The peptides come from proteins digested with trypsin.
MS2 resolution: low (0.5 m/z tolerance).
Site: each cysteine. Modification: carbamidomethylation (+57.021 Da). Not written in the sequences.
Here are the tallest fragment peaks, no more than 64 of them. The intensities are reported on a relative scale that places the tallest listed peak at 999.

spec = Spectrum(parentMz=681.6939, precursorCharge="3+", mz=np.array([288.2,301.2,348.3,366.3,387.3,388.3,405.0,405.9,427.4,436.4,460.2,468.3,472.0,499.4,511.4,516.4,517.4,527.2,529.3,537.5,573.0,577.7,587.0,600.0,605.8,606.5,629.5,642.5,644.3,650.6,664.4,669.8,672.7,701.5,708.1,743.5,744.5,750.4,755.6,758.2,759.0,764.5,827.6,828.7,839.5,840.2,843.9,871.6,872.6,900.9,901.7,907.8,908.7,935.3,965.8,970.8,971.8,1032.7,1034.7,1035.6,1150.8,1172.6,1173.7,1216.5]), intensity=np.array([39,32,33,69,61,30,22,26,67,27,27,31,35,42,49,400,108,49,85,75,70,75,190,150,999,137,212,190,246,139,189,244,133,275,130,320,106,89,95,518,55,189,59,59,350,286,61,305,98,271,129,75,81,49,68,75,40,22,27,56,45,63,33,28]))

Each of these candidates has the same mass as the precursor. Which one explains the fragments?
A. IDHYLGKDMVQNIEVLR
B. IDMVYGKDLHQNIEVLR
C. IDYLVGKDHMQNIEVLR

Candidate A. Ion matches (b and y): 28 for A, 17 for B and 16 for C.

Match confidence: 0.99
Identified fragments: 288.2 [y2] | 387.3 [y3] | 516.4 [y4] | 629.5 [y5] | 743.5 [y6] | 871.6 [y7] | 436.4 [y7++] | 970.8 [y8] | 701.5 [y12++] | 758.2 [y13++] | 839.5 [y14++] | 605.8 [y15+++] | 644.3 [y16+++] | 366.3 [b3] | 529.3 [b4] | 827.6 [b7] | 472.0 [b8++] | 537.5 [b9++] | 1172.6 [b10] | 587.0 [b10++] | 708.1 [b12++] | 764.5 [b13++] | 499.4 [y4-NH3] | 348.3 [b3-H2O] | 755.6 [b13-H2O++] | 600.0 [y10-H2O++ or y15-H2O+++] | 517.4 [y4 isotope] | 744.5 [y6 isotope] | 872.6 [y7 isotope] | 971.8 [y8 isotope] | 1173.7 [b10 isotope]